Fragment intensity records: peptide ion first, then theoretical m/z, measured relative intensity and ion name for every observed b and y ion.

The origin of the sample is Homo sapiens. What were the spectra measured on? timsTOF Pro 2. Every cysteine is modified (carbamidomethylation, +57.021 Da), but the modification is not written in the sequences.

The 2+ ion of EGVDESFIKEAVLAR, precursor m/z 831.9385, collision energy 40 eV
401.167 (160) <b_4>
458.309 (653) <y_4>
529.346 (293) <y_5>
658.388 (133) <y_6>
786.483 (280) <y_7>
899.567 (1000) <y_8>
1133.668 (133) <y_10>
1262.710 (480) <y_11>
1377.737 (173) <y_12>

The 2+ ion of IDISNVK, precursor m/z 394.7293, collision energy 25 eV
246.181 (414) <y_2>
342.202 (1000) <b_3>
360.224 (632) <y_3>
447.256 (816) <y_4>
560.340 (851) <y_5>
675.367 (931) <y_6>

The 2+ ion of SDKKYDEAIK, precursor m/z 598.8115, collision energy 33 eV
331.161 (511) <b_3>
459.256 (1000) <b_4>
460.277 (800) <y_4>
575.304 (467) <y_5>
737.346 (311) <b_6>
738.367 (533) <y_6>
866.462 (467) <y_7>
937.426 (622) <b_8>
994.557 (822) <y_8>
1050.510 (289) <b_9>

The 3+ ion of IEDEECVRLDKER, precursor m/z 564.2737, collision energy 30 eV
243.134 (99) <b_2>
304.162 (576) <y_2>
358.161 (151) <b_3>
408.738 (76) <y_6++>
432.257 (477) <y_3>
458.272 (674) <y_7++>
538.287 (167) <y_8++>
602.809 (667) <y_9++>
630.282 (765) <b_10++>
660.367 (432) <y_5>
667.330 (508) <y_10++>
724.844 (901) <y_11++>
789.365 (1000) <y_12++>

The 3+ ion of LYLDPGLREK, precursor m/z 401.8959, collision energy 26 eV
350.211 (252) <y_6++>
432.257 (209) <y_3>
464.267 (461) <y_8++>
545.341 (287) <y_4>
602.362 (209) <y_5>
659.340 (96) <b_6>
699.415 (1000) <y_6>
814.442 (339) <y_7>

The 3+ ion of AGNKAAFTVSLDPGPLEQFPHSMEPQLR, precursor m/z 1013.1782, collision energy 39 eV
257.161 (1000) <y_4++>
371.204 (1000) <b_4>
854.927 (419) <y_14++>
860.462 (177) <b_9>
931.965 (807) <y_16++>
1094.541 (484) <y_9>
1189.594 (597) <y_21++>
1263.110 (323) <b_24++>

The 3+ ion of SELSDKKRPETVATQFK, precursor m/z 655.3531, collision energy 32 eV
294.181 (308) <y_2>
330.166 (372) <b_3>
417.198 (385) <b_4>
422.240 (295) <y_3>
472.762 (461) <b_8++>
510.772 (641) <y_9++>
523.287 (372) <y_4>
585.809 (359) <b_10++>
588.822 (628) <y_10++>
594.325 (295) <y_5>
636.333 (128) <b_11++>
652.870 (897) <y_11++>
660.320 (269) <b_6>
693.393 (603) <y_6>
716.917 (372) <y_12++>
721.386 (308) <b_13++>
774.431 (1000) <y_13++>
794.441 (474) <y_7>
817.947 (539) <y_14++>
835.939 (128) <b_15++>
874.489 (897) <y_15++>
909.473 (526) <b_16++>
944.516 (615) <b_8>
1020.536 (321) <y_9>
1370.727 (141) <b_12>

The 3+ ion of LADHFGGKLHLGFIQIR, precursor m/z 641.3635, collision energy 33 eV
300.155 (377) <b_3>
437.214 (754) <b_4>
470.256 (558) <b_9++>
529.346 (853) <y_4>
538.785 (1000) <b_10++>
584.283 (869) <b_5>
641.393 (426) <y_11++>
733.436 (590) <y_6>
743.438 (164) <y_13++>
817.944 (524) <b_15++>
846.520 (361) <y_7>
1096.663 (410) <y_9>

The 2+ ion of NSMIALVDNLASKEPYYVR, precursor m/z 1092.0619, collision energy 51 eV
333.123 (1000) <b_3>
437.251 (311) <y_3>
446.207 (361) <b_4>
517.244 (403) <b_5>
630.328 (328) <b_6>
697.367 (210) <y_5>
729.396 (412) <b_7>
826.409 (832) <y_6>
844.423 (286) <b_8>
954.504 (185) <y_7>
958.466 (235) <b_9>
1041.536 (227) <y_8>
1071.550 (92) <b_10>
1112.573 (395) <y_9>
1142.587 (344) <b_11>
1339.700 (193) <y_11>
1454.727 (185) <y_12>
1486.757 (277) <b_14>
1553.796 (84) <y_13>
1666.880 (109) <y_14>

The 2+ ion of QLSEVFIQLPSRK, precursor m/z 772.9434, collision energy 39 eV
329.182 (875) <b_3>
390.246 (162) <y_3>
458.225 (275) <b_4>
487.299 (913) <y_4>
557.293 (638) <b_5>
600.383 (137) <y_5>
704.361 (125) <b_6>
728.441 (650) <y_6>
841.525 (1000) <y_7>
945.504 (538) <b_8>
988.594 (688) <y_8>
1058.588 (425) <b_9>
1087.662 (700) <y_9>
1216.705 (125) <y_10>
1303.737 (337) <y_11>

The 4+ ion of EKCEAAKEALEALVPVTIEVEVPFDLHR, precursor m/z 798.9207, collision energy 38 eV
258.145 (630) <b_2>
392.709 (261) <y_6++>
425.262 (543) <y_3>
540.289 (293) <y_4>
630.300 (283) <b_11++>
665.819 (239) <b_12++>
771.895 (630) <b_14++>
784.410 (1000) <y_6>
825.946 (413) <y_14++>
883.478 (250) <y_7>
920.480 (120) <b_17++>
946.430 (283) <b_8>
1012.521 (380) <y_8>
1041.543 (478) <b_19++>
1111.589 (109) <y_9>
1130.551 (522) <b_10>
1240.632 (109) <y_10>
1542.783 (402) <b_14>
1650.885 (261) <y_14>

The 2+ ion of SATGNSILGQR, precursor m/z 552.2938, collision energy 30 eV
360.199 (1000) <y_3>
473.283 (945) <y_4>
586.367 (655) <y_5>
673.399 (491) <y_6>
844.464 (873) <y_8>

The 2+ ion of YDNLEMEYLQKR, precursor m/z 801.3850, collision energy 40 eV
279.098 (760) <b_2>
303.214 (653) <y_2>
393.140 (1000) <b_3>
431.272 (320) <y_3>
506.225 (133) <b_4>
635.267 (160) <b_5>
707.420 (640) <y_5>
836.462 (373) <y_6>
967.503 (733) <y_7>
1096.546 (347) <y_8>
1209.630 (787) <y_9>

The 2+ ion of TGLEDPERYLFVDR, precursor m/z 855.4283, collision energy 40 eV
290.146 (629) <y_2>
401.203 (611) <b_4>
516.230 (222) <b_5>
649.367 (1000) <y_5>
812.430 (685) <y_6>
968.531 (204) <y_7>
1321.642 (519) <b_11>
1420.711 (444) <b_12>
1535.738 (574) <b_13>